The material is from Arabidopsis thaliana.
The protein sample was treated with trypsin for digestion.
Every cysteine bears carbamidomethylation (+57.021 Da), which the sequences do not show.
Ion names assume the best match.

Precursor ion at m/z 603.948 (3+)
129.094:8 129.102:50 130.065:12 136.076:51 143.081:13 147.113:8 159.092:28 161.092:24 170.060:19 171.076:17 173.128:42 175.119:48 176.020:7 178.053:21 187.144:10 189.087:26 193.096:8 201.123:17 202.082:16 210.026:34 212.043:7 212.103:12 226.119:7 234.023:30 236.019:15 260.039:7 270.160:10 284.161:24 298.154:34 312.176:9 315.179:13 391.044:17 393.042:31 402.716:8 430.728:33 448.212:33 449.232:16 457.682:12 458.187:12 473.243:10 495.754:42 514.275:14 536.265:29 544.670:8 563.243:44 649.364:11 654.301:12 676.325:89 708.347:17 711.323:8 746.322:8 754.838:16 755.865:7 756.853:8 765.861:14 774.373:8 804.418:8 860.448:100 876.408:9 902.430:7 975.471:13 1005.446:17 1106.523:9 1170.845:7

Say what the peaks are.
161.092 (a2) | 171.076 (b2-H2O) | 175.119 (y1) | 189.087 (b2) | 284.161 (b3-H2O) | 312.176 (y2) | 430.728 (y7^2+) | 449.232 (y3) | 536.265 (y4) | 649.364 (y5) | 654.301 (y11^2+) | 711.323 (y12^2+) | 746.322 (y13-NH3^2+) | 754.838 (y13^2+) | 860.448 (y7) | 975.471 (y8) | 1106.523 (y9)

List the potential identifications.
* STLSNSNMDPNLSHHR (prob. 99%)

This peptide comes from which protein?
UTP:RNA uridylyltransferase 1 (URT1, O64642), residues 192 to 207; it is shared, with other genes numbering 3.

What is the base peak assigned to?
mz=860.448; ion=y7; description=the last 7 residues (PNLSHHR), charge 1+

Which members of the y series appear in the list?
y1, y2, y3, y4, y5, y7, y8, y9, y11, y12 and y13.

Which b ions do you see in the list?
b2.